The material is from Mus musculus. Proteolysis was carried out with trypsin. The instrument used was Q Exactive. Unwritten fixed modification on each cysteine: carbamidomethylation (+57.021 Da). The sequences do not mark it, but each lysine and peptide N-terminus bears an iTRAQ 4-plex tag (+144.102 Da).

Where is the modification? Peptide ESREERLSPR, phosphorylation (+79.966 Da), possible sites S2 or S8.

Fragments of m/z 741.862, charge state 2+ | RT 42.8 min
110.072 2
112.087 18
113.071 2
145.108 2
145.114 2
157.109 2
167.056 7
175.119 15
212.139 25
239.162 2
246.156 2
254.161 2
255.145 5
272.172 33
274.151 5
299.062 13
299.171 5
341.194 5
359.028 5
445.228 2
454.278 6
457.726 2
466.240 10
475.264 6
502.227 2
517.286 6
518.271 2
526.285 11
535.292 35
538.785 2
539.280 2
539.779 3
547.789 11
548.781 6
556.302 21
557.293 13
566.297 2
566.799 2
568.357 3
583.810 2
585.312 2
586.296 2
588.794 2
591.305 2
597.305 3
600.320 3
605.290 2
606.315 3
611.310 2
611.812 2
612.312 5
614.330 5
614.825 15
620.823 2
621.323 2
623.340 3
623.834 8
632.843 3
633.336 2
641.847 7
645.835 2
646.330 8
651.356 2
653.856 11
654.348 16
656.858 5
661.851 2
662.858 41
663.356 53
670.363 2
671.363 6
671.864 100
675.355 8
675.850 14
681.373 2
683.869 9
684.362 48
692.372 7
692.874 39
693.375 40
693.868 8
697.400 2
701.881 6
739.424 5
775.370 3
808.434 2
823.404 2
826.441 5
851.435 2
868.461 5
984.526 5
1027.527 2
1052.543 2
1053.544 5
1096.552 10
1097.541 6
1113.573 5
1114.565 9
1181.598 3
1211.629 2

Take b6^2 at 466.240, b3 at 517.286 and b4 at 646.330: this evidence fits S8 and not S2. So it is S8: ESREERLS(ph)PR.

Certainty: high
Assigned peaks: 112.09 is imm. R-NH3, 145.11 is cleaved tag, 157.11 is y1-H2O, 175.12 is y1, 246.16 is a1, 254.16 is y2-H2O, 255.15 is y2-NH3, 272.17 is y2, 274.15 is b1, 341.19 is y3-H3PO4, 454.28 is y4-H3PO4, 457.73 is b6-NH3^2, 466.24 is b6^2, 502.23 is SREE internal, 517.29 is b3, 556.30 is y9-H3PO4^2, 557.29 is b8-H3PO4^2, 605.29 is y9^2, 646.33 is b4, 692.87 is precursor-H3PO4^2, 693.38 is precursor-H3PO4^2 iso1, 739.42 is y6-H3PO4, 775.37 is b5, 868.46 is y7-H3PO4, 1027.53 is b7-NH3, 1113.57 is b8-H3PO4